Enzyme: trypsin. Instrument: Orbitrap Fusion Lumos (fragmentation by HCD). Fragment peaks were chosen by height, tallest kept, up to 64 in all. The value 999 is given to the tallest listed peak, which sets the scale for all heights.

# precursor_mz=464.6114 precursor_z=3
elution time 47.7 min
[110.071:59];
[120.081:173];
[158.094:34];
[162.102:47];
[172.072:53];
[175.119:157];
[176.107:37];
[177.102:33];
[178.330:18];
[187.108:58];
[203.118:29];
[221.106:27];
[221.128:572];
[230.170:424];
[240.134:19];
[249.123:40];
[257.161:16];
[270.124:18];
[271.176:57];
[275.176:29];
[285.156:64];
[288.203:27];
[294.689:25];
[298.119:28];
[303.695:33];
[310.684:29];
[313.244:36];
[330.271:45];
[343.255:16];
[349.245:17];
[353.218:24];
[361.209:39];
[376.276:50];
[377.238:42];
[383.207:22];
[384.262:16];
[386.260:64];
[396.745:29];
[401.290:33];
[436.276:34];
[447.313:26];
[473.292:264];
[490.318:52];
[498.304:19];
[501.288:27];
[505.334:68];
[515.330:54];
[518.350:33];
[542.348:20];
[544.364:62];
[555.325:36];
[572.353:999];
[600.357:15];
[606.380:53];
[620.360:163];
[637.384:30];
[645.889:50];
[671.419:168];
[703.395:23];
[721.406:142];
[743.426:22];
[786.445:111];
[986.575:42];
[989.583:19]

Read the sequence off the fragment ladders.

The precursor is at m/z 464.6114, its charge is 3+, and its neutral mass is 1390.812 Da.

From a start of water plus a proton (19.018), the y ions read from the C-terminal end:
y1 175.119: +156.101 = R
y2 288.203: +113.084 = L/I
y3 401.290: +113.087 = L/I
y4 515.330: +114.040 = N
y5 572.353: +57.023 = G
y6 671.419: +99.066 = V
y7 786.445: +115.026 = D
Step from the final y ion to the whole peptide (MH+): 605.37 = unidentified residues

The b ladder begins at 1.007 (a proton) and is read from the N-terminus:
b2 249.123: +248.116 = a mass that would fit F + T
b3 606.380: +357.257 = K(+229.16)
b4 721.406: +115.026 = D

Together the steps give [248.116]K[+229.1629]DVGNLLR, with each open stretch written as its mass. I and L are not distinguished.

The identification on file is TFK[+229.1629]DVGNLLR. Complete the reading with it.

Gap 248.116 -> TF (248.116)
The whole peptide comes to 1390.814 Da, against 1390.812 measured.

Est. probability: 99%
Peak identities: 175.12 y1; 288.20 y2; 401.29 y3; 515.33 y4; 572.35 y5; 671.42 y6; 786.45 y7; 645.89 y9(2+); 249.12 b2; 606.38 b3; 303.70 b3(2+); 721.41 b4; 361.21 b4(2+); 158.09 y1-NH3; 271.18 y2-NH3; 384.26 y3-NH3; 498.30 y4-NH3; 555.33 y5-NH3; 637.38 y9-NH3(2+); 294.69 b3-H2O(2+); 703.40 b4-H2O; 600.36 b9-H2O(2+); 221.13 a2; 172.07 internal-GN; 285.16 internal-GNL; 473.29 internal-K[+229.1629]D; 505.33 internal-FK[+229.1629]; 620.36 internal-FK[+229.1629]D; 120.08 immonium F; 230.17 intact tag